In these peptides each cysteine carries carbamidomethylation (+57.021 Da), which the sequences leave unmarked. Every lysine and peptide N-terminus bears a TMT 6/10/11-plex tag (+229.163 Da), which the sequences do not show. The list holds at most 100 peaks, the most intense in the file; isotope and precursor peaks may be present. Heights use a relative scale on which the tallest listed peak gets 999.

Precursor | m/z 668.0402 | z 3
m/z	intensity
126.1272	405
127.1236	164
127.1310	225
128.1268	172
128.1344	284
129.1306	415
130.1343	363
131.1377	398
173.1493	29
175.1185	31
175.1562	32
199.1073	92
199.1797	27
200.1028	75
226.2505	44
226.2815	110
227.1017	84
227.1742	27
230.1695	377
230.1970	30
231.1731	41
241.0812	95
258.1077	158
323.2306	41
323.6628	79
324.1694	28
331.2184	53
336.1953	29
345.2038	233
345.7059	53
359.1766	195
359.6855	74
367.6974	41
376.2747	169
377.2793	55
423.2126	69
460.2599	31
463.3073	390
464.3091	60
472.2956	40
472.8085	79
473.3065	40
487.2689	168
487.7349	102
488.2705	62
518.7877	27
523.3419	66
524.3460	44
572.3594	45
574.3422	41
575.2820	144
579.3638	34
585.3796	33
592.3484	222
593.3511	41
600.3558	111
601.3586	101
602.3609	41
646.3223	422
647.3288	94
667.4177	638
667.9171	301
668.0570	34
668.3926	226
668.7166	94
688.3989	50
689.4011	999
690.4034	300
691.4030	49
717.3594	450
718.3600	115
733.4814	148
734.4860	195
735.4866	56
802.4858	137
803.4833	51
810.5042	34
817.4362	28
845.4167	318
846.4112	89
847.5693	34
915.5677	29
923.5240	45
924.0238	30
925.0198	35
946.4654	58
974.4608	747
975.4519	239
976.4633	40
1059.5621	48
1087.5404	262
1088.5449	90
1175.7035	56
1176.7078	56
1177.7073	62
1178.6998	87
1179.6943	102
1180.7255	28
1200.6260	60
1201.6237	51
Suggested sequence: TEDAAQELLLPESK
Probability correct: 99%
Modifications: only the fixed ones; Formula: C82[13C]8H150N18[15N]2O30; Theoretical neutral mass: 2001.1036 Da; Mass error: -2.4 ppm; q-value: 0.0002; Protein match: E3 ubiquitin-protein ligase RNF213 (RNF213, Q63HN8); Protein positions: 234-247; Measured neutral mass: 2001.099 Da; Residues the ladder does not order: none
What each peak is: y4 at 689.4011; b7 at 974.4608; b5 at 717.3594; b4 at 646.3223; reporter at 129.1306; reporter at 126.1272; reporter at 131.1377; y2 at 463.3073; tag ion at 230.1695; reporter at 130.1343; b6 at 845.4167; y4+i at 690.4034; reporter at 128.1344; b8 at 1087.5404; y4^2 at 345.2038; reporter at 127.1310; y3 at 592.3484; reporter at 128.1268; y1 at 376.2747; reporter at 127.1236; int(QE) at 258.1077; b3 at 575.2820; y5 at 802.4858; b5+i at 718.3600; b4+i at 647.3288; int(PE-CO) at 199.1073; b8+i at 1088.5449; int(PE) at 227.1017; int(AQ) at 200.1028; b9 at 1200.6260; y2+i at 464.3091; a7 at 946.4654; y1+i at 377.2793; b1 at 331.2184; y4^2+i at 345.7059; y5+i at 803.4833; b9+i at 1201.6237; y4+2i at 691.4030; y3+i at 593.3511; tag ion+i at 231.1731; y3-H2O at 574.3422; b2 at 460.2599; y4-H2O^2 at 336.1953; y6 at 915.5677; int(LL) at 227.1742; int(LL-CO) at 199.1797

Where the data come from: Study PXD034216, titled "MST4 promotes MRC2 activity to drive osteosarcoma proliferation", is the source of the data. Sample organism: Homo sapiens. The sample: strain: SaOS-2; material: osteosarcoma cells; tmt mix: MST4 overexpression and empty vector control, three replicates each. For digestion, trypsin was used. Spectra were recorded on Orbitrap Fusion using HCD fragmentation.